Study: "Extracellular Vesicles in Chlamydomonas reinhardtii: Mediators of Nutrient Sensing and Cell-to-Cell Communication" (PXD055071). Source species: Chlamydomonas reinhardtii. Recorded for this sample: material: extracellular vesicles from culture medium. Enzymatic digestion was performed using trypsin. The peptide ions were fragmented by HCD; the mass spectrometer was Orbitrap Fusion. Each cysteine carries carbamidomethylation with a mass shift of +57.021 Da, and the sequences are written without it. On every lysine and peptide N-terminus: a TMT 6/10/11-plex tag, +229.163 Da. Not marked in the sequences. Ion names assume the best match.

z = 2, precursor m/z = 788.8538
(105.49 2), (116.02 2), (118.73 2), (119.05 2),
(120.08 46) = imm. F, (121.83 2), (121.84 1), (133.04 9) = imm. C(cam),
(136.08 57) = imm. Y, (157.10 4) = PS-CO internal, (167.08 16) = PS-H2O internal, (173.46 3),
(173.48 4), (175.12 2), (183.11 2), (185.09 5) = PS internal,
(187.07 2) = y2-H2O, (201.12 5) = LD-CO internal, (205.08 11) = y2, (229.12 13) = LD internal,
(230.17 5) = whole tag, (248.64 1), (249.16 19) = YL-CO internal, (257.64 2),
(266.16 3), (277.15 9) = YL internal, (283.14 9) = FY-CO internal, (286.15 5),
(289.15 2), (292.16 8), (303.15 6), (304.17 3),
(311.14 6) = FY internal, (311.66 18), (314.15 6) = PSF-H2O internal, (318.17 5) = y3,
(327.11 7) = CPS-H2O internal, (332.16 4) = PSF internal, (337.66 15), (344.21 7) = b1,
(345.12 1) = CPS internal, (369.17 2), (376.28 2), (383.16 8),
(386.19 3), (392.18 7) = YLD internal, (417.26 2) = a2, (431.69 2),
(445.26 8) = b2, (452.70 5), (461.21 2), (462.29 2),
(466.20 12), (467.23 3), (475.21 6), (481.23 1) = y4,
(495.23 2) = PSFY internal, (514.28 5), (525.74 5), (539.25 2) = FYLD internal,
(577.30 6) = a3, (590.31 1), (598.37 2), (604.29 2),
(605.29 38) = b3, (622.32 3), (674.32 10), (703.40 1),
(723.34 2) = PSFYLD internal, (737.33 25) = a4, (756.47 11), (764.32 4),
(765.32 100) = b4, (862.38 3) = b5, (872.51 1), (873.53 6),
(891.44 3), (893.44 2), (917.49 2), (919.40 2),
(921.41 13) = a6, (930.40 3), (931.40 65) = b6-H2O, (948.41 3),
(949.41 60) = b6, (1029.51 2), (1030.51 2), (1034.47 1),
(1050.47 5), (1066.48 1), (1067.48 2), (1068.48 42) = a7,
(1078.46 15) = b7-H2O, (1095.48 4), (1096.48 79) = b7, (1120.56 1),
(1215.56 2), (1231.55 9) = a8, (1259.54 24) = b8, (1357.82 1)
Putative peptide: NTCCPSFYLDA, 99%
Modifications: only the fixed ones | Molecular formula: C65[13C]4H102N15[15N]O22S2 | Calculated mass: 1575.6901 Da | Explained intensity: 77% | Bond coverage: 9 of 10 | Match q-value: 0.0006 | Precursor neutral mass: 1575.693 Da